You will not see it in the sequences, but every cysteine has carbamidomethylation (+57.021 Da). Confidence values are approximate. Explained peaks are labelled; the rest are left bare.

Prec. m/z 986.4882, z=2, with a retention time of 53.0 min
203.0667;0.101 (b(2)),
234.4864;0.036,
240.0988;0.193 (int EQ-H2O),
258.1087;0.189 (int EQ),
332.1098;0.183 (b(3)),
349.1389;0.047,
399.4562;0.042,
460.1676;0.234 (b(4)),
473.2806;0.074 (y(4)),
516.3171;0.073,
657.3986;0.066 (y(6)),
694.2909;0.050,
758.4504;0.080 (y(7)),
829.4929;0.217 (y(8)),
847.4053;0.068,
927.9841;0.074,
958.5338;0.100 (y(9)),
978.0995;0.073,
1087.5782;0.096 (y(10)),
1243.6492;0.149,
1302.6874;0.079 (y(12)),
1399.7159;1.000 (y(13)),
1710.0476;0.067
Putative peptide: SDEQLPSQEEATAILNAR
How sure: very high, 99%
Next best: none found
Molecular formula: C81H134N24O33
Calculated monoisotopic mass: 1970.9545 Da
Mass error: +3.7 ppm
Matched intensity: 79%
Cleavages seen: 11 of 17
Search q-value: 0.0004
Neutral mass: 1970.962 Da

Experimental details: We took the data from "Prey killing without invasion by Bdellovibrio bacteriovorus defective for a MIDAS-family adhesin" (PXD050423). Conditions of this sample: organism: Escherichia coli prey with Bdellovibrio bacteriovorus predator; strain: B. bacteriovorus HD100 Δbd0875 on E. coli S17-1; material: empty bdelloplasts enriched by Percoll gradient; genotype: predator deletion of bd0875 (MIDAS adhesin). Protein cleavage by trypsin. Precursors were fragmented using HCD; instrument: Q Exactive.